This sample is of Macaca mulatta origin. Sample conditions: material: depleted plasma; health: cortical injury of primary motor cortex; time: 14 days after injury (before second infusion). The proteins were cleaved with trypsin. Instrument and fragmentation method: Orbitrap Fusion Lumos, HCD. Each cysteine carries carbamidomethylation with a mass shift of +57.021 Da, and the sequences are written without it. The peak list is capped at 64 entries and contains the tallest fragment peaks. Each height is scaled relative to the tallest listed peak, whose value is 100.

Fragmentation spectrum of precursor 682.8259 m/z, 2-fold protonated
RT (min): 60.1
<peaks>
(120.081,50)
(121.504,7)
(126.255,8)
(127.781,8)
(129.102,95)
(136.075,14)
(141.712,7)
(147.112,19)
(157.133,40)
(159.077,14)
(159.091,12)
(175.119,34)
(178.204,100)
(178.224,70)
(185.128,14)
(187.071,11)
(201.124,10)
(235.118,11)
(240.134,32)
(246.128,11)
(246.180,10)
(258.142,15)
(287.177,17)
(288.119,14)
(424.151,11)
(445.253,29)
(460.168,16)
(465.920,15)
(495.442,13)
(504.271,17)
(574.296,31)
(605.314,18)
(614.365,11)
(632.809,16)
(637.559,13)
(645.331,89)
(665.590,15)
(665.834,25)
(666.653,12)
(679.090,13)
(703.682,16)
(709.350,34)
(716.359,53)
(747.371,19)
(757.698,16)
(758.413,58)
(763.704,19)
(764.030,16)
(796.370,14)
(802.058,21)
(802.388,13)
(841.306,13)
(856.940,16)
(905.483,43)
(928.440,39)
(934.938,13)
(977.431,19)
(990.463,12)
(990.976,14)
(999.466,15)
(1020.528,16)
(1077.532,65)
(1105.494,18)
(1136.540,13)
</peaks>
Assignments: 120.081 = F immonium, 159.077 = b2, 175.119 = y1, 288.119 = b3, 445.253 = y5, 460.168 = b5, 574.296 = y6, 645.331 = y7, 758.413 = y8, 905.483 = y9, 977.431 = b10, 1077.532 = y11
Top candidate: TGEGDFLAEGGGVR (99%)
Mods: none
Molecular formula: C57H89N17O22
Calculated mass: 1363.6368 Da
Matched intensity: 30%
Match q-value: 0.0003
Source protein: Fibrinogen alpha chain (FGA, P68110)
Location: 3-16
Protein's organism: Macaca mulatta
Specificity: one end was not made by the enzyme